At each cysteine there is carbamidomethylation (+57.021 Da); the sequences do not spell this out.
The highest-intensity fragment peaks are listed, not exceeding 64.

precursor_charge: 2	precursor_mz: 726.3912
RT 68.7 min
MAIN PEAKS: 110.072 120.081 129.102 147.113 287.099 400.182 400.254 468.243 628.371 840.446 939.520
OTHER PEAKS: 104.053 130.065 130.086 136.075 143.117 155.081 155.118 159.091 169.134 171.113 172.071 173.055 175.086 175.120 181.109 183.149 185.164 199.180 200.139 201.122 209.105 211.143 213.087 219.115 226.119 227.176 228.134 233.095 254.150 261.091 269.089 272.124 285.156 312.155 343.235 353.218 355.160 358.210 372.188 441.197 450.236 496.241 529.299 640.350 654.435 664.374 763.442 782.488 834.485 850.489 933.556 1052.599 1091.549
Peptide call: DGNLIVPDVEGPVK (prob. 99%)
Formula: C64H106N16O22; Calculated mass: 1450.7668 Da; From protein: RNA-metabolising metallo-beta-lactamase (HYPDE_28918, N0B5I8); Location: 455-468; Precursor neutral mass: 1450.768 Da; Order not fixed by the main ion series: D1-G2, P7-D8, P12-V13
Matched peaks: 129.102 y1-H2O; 130.086 y1-NH3; 147.113 y1; 155.081 internal-GP; 172.071 internal-GN; 173.055 b2; 199.180 internal-LI-CO; 200.139 internal-NL-CO; 213.087 internal-PD; 227.176 internal-LI; 228.134 internal-NL; 254.150 internal-GPV; 269.089 b3-H2O; 285.156 internal-GNL; 287.099 b3; 312.155 internal-VPD; 343.235 y3; 372.188 a4; 400.182 b4; 400.254 y4; 441.197 internal-PDVE; 496.241 b5-NH3; 529.299 y5; 628.371 y6; 840.446 y8; 939.520 y9; 1052.599 y10

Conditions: Sample: Hyphomicrobium sp. MC8b. Recorded for this sample: strain: MC8b; material: cells; medium: mineral minimal medium; time: exponential phase; genome: PRJEB40967. The digesting enzyme was trypsin. Instrument used: Q Exactive HF.